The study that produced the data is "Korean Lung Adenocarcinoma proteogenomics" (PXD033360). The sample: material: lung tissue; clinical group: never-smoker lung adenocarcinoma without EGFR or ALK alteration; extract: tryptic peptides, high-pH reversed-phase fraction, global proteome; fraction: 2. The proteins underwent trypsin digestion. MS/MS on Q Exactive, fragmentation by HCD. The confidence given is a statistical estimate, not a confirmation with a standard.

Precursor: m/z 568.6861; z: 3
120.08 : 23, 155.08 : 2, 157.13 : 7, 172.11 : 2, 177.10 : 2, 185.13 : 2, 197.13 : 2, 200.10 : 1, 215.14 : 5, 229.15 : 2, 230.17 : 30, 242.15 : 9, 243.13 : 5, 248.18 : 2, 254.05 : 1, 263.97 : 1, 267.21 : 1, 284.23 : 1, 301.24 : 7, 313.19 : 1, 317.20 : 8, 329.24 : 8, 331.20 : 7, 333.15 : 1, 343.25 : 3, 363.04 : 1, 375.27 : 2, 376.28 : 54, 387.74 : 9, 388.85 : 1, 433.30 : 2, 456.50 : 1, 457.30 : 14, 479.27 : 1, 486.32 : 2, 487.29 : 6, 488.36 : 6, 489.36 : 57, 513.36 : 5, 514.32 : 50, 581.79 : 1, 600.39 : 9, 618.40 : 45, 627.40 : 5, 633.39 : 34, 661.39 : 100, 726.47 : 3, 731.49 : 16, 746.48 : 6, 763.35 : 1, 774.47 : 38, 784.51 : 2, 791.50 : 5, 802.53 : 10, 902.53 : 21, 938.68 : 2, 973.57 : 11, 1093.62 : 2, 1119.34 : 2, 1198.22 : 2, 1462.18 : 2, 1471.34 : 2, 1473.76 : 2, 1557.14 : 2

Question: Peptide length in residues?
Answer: 11 amino acid residues.

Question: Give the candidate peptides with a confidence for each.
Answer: [+229.1629]-VQGFLQALELK[+229.1629] [99%]

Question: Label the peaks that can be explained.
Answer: immonium F at 120.08, int(AL-CO) at 157.13, int(QA-CO) at 172.11, int(AL) at 185.13, int(QA) at 200.10, int(LE-CO) at 215.14, cleaved tag at 230.17, int(LQ) at 242.15, int(LE) at 243.13, a1 at 301.24, int(LQA) at 313.19, b1 at 329.24, int(QGF) at 333.15, y1 at 376.28, b2 at 457.30, a3 at 486.32, y2 at 489.36, b3 at 514.32, y3-H2O at 600.39, y3 at 618.40, a4 at 633.39, b4 at 661.39, y4 at 731.49, a5 at 746.48, b5 at 774.47, y5-H2O at 784.51, y5 at 802.53, b6 at 902.53, b7 at 973.57